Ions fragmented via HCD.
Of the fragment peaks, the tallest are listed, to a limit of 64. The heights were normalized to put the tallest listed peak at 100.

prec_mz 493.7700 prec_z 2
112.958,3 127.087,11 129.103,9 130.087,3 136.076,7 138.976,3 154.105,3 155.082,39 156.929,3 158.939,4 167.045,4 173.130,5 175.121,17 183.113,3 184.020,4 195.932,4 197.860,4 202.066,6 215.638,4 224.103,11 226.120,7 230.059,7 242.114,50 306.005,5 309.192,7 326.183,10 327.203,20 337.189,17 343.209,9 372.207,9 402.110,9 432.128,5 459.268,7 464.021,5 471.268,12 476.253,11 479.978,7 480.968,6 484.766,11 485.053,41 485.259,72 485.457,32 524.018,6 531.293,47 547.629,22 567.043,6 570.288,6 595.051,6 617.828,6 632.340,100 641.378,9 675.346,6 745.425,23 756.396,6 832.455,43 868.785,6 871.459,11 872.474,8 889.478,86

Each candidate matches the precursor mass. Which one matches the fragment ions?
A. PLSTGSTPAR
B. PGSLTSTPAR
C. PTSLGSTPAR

Option B, PGSLTSTPAR. b and y ions matched: 4 for A, 9 for B and 4 for C.

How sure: near certain, 99%
Assigned peaks: a(2) = 127.087; b(2) = 155.082; y(1) = 175.121; b(3)-H2O = 224.103; b(3) = 242.114; y(3)-NH3 = 326.183; b(4)-H2O = 337.189; y(3) = 343.209; prec-H2O++ = 484.766; prec-NH3++ = 485.259; y(5) = 531.293; y(6) = 632.340; y(7) = 745.425; y(8) = 832.455; y(9)-H2O = 871.459; y(9) = 889.478